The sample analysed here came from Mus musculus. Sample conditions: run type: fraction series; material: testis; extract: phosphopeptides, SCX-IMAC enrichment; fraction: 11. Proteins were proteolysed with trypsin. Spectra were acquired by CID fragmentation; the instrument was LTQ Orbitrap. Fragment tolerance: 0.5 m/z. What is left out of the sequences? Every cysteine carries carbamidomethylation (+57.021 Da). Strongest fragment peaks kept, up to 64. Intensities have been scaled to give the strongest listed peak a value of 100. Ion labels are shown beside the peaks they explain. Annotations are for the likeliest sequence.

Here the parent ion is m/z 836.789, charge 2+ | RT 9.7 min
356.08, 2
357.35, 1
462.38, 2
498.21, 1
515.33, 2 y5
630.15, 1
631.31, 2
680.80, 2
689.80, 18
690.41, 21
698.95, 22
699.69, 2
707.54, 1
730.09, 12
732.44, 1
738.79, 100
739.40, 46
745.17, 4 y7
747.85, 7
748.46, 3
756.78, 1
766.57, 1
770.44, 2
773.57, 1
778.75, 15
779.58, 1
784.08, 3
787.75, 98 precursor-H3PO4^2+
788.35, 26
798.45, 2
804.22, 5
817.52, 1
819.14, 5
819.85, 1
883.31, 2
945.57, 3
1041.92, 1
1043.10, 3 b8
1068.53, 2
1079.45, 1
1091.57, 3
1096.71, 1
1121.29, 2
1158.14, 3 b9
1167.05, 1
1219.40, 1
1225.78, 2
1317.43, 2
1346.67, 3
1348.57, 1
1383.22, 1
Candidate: ARKAS(+79.97)S(+79.97)S(+79.97)DDEGGPR
Conf.: 50%
Runners-up: anything else (50%)
Measured neutral mass: 1671.563 Da